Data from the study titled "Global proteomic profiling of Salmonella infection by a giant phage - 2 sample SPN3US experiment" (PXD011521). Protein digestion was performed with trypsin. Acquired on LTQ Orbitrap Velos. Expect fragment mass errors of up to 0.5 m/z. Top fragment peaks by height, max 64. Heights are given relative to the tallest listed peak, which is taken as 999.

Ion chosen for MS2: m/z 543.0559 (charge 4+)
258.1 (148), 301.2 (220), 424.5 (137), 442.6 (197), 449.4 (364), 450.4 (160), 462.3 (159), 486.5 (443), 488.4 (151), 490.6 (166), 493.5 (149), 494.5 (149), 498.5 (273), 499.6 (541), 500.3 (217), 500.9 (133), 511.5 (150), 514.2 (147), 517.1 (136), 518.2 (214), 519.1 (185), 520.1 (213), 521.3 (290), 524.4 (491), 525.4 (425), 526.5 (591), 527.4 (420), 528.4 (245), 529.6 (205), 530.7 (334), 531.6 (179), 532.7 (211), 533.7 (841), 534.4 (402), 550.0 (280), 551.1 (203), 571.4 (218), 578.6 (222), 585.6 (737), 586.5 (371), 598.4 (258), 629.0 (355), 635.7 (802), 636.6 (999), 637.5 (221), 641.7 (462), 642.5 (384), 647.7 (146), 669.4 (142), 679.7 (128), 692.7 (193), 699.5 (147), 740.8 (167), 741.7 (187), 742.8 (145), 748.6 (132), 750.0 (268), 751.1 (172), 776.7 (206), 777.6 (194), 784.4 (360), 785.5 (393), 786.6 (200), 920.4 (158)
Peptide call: none found